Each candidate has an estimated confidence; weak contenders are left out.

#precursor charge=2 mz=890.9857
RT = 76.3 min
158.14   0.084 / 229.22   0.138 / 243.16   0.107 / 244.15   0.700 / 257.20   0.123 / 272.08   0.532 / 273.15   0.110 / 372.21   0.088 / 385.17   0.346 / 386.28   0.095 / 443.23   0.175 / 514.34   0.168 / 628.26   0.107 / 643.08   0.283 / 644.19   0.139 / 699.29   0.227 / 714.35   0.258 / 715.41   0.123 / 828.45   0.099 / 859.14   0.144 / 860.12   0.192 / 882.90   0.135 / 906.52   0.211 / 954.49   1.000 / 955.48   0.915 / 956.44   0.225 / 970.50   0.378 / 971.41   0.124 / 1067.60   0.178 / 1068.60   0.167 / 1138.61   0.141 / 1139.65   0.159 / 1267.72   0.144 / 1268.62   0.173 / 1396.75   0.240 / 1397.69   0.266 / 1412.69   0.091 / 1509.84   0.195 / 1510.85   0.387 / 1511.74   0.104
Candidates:
#1 (cam)-TIIEEAIPMATGPKPR | 0.35
#2 another sequence or form | 0.65
Observed mass: 1779.957 Da
Matched peaks: 158.14 is y1-17 | 244.15 is a2 | 272.08 is y2 or b2 | 385.17 is b3 | 386.28 is b3 isotope | 514.34 is b4 | 643.08 is b5 | 644.19 is b5 isotope | 699.29 is y13^2 | 714.35 is b6 | 715.41 is b6 isotope | 906.52 is b8-18 | 954.49 is y9 | 1067.60 is y10 | 1138.61 is y11 | 1267.72 is y12 | 1396.75 is y13 | 1509.84 is y14 or b14

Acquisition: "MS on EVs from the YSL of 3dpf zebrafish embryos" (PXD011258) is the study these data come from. Sample: Danio rerio. Sample details: material: extracellular vesicles. Peptides were produced with trypsin as the protease. Acquisition details: instrument LTQ Orbitrap, fragmentation HCD. Fragment tolerance: 0.5 m/z.